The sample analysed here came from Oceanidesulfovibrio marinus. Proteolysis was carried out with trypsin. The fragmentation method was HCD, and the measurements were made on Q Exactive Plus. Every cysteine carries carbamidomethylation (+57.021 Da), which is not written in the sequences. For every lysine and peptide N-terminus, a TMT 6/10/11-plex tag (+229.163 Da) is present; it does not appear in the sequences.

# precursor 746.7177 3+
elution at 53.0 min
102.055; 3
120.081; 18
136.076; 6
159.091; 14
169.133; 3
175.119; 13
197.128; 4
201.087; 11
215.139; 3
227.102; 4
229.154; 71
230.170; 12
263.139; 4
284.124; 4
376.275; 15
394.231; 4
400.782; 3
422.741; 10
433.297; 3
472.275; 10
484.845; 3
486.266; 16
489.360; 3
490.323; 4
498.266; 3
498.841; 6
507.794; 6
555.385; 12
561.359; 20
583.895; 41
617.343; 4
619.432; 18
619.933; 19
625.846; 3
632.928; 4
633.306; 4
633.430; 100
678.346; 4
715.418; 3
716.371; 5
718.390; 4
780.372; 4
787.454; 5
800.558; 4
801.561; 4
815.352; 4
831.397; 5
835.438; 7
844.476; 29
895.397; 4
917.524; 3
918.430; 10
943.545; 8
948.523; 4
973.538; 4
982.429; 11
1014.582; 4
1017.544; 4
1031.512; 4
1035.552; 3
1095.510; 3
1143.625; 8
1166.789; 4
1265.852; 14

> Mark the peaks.
  175.119 y1
  486.266 y4
  633.306 y5
  780.372 y6
  895.397 y7
  982.429 y8
  1095.510 y9
  490.323 b2
  561.359 b3
  787.454 b5
  844.476 b6
  943.545 b7
  1014.582 b8
  1143.625 b9
  716.371 y6-CH4SO
  831.397 y7-CH4SO
  918.430 y8-CH4SO
  1031.512 y9-CH4SO
  284.124 PEG internal
  102.055 immonium E
  120.081 immonium F
  230.170 whole tag

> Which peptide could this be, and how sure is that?
FLAPEGVAEISDFM[Oxidation]PVDR
Confidence in the match: firm, 99%

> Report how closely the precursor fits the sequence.
Compared with the calculated m/z (746.7153), the error amounts to +3.2 ppm.

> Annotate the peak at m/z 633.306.
The ion observed at m/z 633.306 is y5. It represents the last 5 residues (MPVDR), charge 1+.

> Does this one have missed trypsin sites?
The peptide contains none.

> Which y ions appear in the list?
y1, y4, y5, y6, y7, y8 and y9.